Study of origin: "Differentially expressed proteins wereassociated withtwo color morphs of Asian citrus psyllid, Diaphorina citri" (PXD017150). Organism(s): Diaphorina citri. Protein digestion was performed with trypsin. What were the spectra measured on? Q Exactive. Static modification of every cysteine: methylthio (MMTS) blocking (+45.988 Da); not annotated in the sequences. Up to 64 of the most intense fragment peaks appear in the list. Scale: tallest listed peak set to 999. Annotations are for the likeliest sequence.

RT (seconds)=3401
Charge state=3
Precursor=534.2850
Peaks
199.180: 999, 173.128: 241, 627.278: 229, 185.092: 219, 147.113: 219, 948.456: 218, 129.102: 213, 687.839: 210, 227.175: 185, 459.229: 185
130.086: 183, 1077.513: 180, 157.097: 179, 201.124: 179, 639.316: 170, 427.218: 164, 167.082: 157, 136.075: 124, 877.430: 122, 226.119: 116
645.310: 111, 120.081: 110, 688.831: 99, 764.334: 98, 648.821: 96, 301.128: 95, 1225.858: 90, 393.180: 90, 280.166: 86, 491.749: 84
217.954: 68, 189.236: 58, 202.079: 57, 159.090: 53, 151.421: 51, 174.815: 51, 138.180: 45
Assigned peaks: y1 +K at 147.113, y3 +MD at 393.180, y5 +YA at 627.278, y6 +H at 764.334, y7 +L at 877.430, y8 +A at 948.456, y9 +E at 1077.513, y11 2+ +SL at 639.316, y12 2+ +P at 687.839, b2 +LI at 227.175, y1-H2O at 129.102, y1-NH3 at 130.086, a2 at 199.180, internal PS-CO at 157.097, internal PS-H2O at 167.082, internal SL-CO at 173.128, internal PS at 185.092, internal SL at 201.124, internal HY at 301.128, internal PSLE at 427.218, imm Y at 136.075
Top hit: LIPSLEALHYAMDK (firm)
Precursor error: +0.1 ppm | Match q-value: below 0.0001 | Species: Diaphorina citri | Precursor neutral mass: 1599.833 Da